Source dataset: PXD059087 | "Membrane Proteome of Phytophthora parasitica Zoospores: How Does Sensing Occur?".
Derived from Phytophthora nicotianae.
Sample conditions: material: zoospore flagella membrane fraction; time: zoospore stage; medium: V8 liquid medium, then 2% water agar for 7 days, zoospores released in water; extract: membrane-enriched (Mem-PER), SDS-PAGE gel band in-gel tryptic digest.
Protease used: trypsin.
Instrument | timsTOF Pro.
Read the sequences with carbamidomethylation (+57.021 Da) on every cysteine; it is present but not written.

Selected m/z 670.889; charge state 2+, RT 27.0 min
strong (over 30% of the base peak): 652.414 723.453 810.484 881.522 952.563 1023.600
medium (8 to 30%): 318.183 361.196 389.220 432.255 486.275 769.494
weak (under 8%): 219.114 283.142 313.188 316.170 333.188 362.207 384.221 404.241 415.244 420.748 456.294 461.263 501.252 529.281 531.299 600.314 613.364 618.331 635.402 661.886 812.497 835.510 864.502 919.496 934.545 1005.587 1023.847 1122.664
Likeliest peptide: AFVAAASAPVAPIR
Posterior probability: 99%
Alternative assignments: n/a
Formula: C62H101N17O16
Calculated monoisotopic mass: 1339.7612 Da
Explained intensity: 84%
Backbone bonds with an ion: 8 of 13
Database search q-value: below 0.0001
Observed mass: 1339.763 Da
Order not fixed by the main ion series: A1-F2, P9-V10, A11-R14
Identified fragments: 219.114 -> b(2), 313.188 -> internal-VAAA, 318.183 -> b(3), 389.220 -> b(4), 432.255 -> y(9)-H2O^2, 456.294 -> y(4), 531.299 -> b(6), 600.314 -> b(7)-H2O, 618.331 -> b(7), 652.414 -> y(6), 661.886 -> precursor-H2O^2, 723.453 -> y(7), 810.484 -> y(8), 864.502 -> y(9)-NH3, 881.522 -> y(9), 934.545 -> y(10)-H2O, 952.563 -> y(10), 1005.587 -> y(11)-H2O, 1023.600 -> y(11), 1122.664 -> y(12)